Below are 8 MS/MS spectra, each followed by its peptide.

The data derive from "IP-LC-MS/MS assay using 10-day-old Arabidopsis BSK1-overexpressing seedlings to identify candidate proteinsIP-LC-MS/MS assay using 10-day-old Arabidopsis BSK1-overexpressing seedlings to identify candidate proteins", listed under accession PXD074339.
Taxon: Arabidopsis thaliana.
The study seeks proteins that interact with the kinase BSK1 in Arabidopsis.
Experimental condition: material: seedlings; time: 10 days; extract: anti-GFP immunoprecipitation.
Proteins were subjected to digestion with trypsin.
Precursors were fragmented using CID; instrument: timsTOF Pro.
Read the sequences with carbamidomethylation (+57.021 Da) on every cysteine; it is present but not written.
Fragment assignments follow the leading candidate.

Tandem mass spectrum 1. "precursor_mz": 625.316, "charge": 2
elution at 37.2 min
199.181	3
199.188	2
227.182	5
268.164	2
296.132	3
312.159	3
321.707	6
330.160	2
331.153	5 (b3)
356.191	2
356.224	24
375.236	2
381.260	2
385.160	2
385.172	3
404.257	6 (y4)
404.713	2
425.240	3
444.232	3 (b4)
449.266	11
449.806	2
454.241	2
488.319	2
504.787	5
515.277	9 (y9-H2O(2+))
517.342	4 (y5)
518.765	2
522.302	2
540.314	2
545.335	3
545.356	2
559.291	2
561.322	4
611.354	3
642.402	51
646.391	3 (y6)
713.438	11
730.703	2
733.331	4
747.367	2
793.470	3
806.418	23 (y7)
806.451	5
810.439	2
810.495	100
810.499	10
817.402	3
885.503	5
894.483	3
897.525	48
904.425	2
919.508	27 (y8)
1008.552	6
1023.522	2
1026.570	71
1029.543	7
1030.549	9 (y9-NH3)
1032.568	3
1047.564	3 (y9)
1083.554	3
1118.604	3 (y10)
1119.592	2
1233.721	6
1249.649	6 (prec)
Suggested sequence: MAQLCELTGVK
Est. probability: 0.99
Monoisotopic mass: 1248.6206 Da
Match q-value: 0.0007

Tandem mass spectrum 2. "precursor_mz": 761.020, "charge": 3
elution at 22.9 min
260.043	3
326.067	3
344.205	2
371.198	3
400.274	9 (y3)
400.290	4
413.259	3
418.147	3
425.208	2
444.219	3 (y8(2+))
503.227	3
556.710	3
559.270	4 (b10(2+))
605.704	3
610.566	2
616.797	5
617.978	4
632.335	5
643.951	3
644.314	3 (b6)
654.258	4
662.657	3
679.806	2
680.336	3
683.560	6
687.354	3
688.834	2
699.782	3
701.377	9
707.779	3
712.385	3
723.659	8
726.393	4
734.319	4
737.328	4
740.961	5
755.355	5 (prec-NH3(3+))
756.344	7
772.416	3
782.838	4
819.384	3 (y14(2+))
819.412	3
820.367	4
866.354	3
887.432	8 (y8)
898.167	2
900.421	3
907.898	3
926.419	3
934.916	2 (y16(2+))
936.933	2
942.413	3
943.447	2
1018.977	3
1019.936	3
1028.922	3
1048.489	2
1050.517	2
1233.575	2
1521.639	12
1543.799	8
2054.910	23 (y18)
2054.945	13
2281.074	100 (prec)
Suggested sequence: LLDAACTKDENYDAADDPRK
Est. probability: 0.90
Monoisotopic mass: 2280.0328 Da
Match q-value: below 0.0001

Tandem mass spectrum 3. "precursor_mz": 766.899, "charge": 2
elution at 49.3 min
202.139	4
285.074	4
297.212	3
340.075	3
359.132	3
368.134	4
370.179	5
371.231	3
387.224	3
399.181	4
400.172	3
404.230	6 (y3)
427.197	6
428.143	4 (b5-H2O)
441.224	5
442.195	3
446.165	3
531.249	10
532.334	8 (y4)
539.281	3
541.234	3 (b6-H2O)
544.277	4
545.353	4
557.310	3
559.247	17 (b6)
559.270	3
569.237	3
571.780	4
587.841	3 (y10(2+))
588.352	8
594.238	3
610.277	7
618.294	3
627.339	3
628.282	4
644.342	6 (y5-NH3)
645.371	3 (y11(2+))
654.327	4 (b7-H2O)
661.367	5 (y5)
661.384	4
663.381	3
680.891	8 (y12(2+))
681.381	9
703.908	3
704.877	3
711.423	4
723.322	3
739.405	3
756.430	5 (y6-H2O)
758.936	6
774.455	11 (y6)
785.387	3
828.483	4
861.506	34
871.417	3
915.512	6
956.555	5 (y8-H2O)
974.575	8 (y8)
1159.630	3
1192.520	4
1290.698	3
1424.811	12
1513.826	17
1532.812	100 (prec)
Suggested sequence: GDADSLLSLEKWAK
Est. probability: 0.99
Monoisotopic mass: 1531.7882 Da
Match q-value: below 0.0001
Taxon: Arabidopsis thaliana

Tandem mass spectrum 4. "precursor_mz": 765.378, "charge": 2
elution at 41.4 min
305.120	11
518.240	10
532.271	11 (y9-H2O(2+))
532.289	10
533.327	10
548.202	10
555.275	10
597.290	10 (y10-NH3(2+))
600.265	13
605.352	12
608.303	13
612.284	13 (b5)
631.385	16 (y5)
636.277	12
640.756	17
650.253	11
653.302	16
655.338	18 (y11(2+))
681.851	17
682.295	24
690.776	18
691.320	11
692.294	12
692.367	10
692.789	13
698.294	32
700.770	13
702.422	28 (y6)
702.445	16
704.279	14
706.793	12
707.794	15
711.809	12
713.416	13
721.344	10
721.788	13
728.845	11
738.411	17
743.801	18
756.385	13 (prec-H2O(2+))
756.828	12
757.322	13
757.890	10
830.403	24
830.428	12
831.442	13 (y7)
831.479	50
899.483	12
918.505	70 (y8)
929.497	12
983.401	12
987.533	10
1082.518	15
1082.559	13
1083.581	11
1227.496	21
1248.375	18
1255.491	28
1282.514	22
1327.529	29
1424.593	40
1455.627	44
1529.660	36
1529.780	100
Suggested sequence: YGVEYSEAEILTR
Est. probability: 0.90
Monoisotopic mass: 1528.7409 Da
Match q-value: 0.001

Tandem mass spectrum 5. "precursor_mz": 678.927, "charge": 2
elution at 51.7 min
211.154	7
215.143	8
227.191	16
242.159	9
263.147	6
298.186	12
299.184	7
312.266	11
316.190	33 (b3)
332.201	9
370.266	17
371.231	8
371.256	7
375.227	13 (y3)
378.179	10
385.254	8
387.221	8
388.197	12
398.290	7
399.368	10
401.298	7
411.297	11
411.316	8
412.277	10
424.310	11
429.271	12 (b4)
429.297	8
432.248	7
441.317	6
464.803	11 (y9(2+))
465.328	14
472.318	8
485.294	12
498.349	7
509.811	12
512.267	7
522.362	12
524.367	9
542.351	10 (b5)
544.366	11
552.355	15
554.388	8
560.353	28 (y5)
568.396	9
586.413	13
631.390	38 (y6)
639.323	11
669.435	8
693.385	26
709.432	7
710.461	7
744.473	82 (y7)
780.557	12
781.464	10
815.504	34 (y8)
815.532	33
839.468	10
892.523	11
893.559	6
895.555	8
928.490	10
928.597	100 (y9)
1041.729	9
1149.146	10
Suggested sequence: TTLLLALAGKLDK
Est. probability: 0.90
Monoisotopic mass: 1355.8388 Da
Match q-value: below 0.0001

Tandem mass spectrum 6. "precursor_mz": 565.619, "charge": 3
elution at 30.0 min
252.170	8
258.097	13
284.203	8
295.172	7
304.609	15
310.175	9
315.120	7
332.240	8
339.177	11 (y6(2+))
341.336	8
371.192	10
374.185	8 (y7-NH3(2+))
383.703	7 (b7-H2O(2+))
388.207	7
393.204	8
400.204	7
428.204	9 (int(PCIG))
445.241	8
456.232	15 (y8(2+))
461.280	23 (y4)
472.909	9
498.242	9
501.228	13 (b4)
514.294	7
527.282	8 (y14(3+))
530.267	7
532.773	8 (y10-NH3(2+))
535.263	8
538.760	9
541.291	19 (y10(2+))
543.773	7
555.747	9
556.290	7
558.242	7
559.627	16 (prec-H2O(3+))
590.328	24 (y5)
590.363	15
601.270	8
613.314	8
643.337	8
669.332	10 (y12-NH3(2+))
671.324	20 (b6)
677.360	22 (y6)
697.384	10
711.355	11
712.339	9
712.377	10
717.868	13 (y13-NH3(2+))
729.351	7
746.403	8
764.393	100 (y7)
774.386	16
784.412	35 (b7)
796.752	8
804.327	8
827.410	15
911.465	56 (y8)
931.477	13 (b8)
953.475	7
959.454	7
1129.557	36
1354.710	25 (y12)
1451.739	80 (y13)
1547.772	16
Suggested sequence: DKPCIGLFSSEEKGK
Est. probability: 0.90
Monoisotopic mass: 1693.8345 Da
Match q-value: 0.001

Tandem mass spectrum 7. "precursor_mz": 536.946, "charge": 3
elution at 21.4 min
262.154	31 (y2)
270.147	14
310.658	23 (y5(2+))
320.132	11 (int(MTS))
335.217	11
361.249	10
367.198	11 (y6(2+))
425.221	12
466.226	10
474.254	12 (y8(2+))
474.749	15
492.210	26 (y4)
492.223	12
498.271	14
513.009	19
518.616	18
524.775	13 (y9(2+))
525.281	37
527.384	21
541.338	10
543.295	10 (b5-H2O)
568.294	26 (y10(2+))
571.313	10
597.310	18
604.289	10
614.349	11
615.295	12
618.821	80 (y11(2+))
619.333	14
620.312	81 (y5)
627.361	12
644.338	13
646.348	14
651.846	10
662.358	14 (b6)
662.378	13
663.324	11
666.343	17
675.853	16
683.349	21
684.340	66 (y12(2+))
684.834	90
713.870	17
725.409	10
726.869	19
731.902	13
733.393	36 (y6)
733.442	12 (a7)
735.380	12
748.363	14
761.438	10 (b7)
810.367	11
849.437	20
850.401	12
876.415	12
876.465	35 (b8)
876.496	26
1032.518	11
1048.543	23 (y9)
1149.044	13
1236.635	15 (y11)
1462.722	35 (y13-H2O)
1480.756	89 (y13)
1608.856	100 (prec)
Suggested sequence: KIMTSTVDIKDDSR
Est. probability: 0.99
Monoisotopic mass: 1607.8189 Da
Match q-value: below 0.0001
Taxon: Arabidopsis thaliana

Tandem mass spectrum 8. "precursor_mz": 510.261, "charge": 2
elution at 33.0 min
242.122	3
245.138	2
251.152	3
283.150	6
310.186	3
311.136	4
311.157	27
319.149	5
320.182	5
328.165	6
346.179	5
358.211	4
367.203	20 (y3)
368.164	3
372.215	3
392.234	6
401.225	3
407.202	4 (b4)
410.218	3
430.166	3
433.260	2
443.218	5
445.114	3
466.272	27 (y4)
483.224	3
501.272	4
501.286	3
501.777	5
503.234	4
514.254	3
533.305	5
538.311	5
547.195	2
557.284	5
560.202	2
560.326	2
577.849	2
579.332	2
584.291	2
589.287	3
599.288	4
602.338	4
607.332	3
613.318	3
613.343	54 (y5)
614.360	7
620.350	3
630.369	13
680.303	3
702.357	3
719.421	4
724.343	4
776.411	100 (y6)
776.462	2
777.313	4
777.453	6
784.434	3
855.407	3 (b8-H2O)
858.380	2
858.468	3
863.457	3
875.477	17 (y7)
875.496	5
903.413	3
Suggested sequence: GSVYFVGYK
Est. probability: 0.99
Monoisotopic mass: 1018.5124 Da
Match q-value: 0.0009